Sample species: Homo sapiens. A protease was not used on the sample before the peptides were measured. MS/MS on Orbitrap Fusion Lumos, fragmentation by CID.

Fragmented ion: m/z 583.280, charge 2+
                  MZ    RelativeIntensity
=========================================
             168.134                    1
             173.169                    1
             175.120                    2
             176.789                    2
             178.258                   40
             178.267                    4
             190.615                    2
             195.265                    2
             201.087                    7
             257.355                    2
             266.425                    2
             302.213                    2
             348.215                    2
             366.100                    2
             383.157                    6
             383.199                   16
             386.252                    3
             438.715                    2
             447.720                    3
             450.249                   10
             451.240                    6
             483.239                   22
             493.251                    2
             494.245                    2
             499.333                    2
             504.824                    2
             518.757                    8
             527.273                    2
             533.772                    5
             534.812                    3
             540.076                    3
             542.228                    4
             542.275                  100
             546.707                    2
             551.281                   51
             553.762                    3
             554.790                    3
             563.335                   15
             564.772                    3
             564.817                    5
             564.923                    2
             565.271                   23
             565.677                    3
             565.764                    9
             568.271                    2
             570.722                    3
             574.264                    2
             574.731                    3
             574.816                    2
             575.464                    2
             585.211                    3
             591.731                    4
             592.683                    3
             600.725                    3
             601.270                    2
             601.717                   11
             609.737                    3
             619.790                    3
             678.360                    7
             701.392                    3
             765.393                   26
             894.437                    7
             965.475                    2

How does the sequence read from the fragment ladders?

The 2+ precursor ion, m/z 583.280, has neutral mass 1164.545 Da.

In the y series, reading runs from the C-terminus and begins at water plus a proton (19.018):
y1 175.120: +156.102 = R
y3 450.249: +275.129 = a gap, perhaps F + Q, or K + M(+15.99)
y4 563.335: +113.086 = L/I
y5 678.360: +115.025 = D
y6 765.393: +87.033 = S
y7 894.437: +129.044 = E
y8 965.475: +71.038 = A
From the last y ion to the intact peptide (MH+): 200.08 = a gap, perhaps A + E, or C + P

So far the sequence reads [200.08 Da]AESDL[275.129 Da]R, with masses in place of the unread parts. Each L may be isoleucine.

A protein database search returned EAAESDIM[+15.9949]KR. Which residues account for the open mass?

200.08 Da is EA, whose residues add up to 200.080.
275.129 Da is M[+15.9949]K, whose residues add up to 275.130.
The whole peptide comes to 1164.544 Da, against 1164.545 measured.

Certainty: 99%
Matched peaks: 175.120 -> y(1); 201.087 -> b(2); 383.157 -> b(4)-H2O; 383.199 -> y(6)(2+); 386.252 -> y(3)-CH4SO; 438.715 -> y(7)-H2O(2+); 447.720 -> y(7)(2+); 450.249 -> y(3); 451.240 -> y(8)-CH4SO(2+); 483.239 -> y(8)(2+); 499.333 -> y(4)-CH4SO; 518.757 -> y(9)(2+); 551.281 -> precursor-CH4SO(2+); 563.335 -> y(4); 585.211 -> b(6)-H2O; 678.360 -> y(5); 701.392 -> y(6)-CH4SO; 765.393 -> y(6); 894.437 -> y(7); 965.475 -> y(8)